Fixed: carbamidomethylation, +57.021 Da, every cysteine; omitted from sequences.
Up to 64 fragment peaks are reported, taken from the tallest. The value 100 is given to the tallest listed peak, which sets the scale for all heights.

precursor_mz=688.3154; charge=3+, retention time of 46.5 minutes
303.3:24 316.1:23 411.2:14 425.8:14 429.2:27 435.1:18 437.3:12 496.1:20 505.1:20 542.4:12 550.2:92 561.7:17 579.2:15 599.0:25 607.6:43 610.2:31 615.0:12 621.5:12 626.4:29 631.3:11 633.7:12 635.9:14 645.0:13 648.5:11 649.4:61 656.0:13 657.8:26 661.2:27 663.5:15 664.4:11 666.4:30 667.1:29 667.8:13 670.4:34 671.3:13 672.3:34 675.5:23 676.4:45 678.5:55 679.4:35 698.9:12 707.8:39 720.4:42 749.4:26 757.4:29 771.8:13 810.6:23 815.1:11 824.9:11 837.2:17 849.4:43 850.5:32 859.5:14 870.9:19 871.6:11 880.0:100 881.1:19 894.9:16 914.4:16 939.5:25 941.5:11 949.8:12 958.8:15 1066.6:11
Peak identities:
ion	m/z
y3	435.1
b4	437.3
y4	550.2
y9++	579.2
b11++ or y10++	607.6
b6-H2O	631.3
b6	649.4
b12++	657.8
y11++	672.3
y5	678.5
y12++	707.8
b7	720.4
y6	749.4
y13++ or b14++	757.4
b15++	815.1
b8	849.4
b16++	894.9
b10	1066.6
Potential peptides:
1) HSIVLVAEGCM[Oxidation]TAQDCQK	secure, 99%
Modifications: oxidation on M11; Mass error: -1.8 ppm; Explained intensity: 38%; Protein: ATP-dependent 6-phosphofructokinase (pfkA, A6QHN3); Residues: 217-234; Species: Staphylococcus aureus; Precursor neutral mass: 2061.924 Da

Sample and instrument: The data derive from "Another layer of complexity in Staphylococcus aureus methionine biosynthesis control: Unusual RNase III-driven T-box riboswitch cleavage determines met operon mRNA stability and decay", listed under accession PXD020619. Biological source: Staphylococcus aureus subsp. aureus str. Newman. Experimental condition: strain: Newman; material: cells; medium: chemically defined medium without methionine; treatment: methionine addition after methionine deprivation; dose: 10 mM methionine; time: 60 min after methionine addition; method: Orbitrap Elite, label-free. Proteolysis: trypsin. The fragments were produced by CID. The fragment scans are low resolution (about ±0.5 m/z).